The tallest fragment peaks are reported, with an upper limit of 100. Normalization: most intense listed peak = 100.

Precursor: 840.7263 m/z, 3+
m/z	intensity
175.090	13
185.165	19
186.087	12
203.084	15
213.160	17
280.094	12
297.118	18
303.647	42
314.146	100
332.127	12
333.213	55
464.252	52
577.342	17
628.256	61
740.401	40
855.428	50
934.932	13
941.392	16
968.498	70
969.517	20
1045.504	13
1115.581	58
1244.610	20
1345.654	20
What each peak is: [(333.21, "y3"), (464.25, "y4"), (577.34, "y5"), (740.40, "y6"), (855.43, "y7"), (968.50, "y8"), (1115.58, "y9"), (1244.61, "y10"), (1345.65, "y11"), (186.09, "b2"), (314.15, "b3"), (941.39, "b9"), (297.12, "b3-NH3"), (628.26, "internal-PASQED")]
Suggested sequence: NAQPASQEDYATEFLDYIMSVK
Reliability: very strong
Modified residues: none | Calculated mass: 2519.1526 Da | Error: +1.8 ppm | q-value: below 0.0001 | Protein match: Gamma-glutamyl phosphate reductase (proA, A0AAX1K0L5) | Protein positions: 299-320

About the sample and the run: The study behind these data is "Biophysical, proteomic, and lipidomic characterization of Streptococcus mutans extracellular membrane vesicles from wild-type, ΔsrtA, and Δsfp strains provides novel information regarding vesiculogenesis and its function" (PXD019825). The material is from Streptococcus mutans serotype C. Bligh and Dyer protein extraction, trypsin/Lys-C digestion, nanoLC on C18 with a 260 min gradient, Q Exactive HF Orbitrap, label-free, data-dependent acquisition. Recorded for this sample: material: cytoplasmic membrane; medium: Terleckyj defined medium; genotype: srtA deletion. Proteolysis was carried out with trypsin. Measurements were performed with Q Exactive HF as the instrument.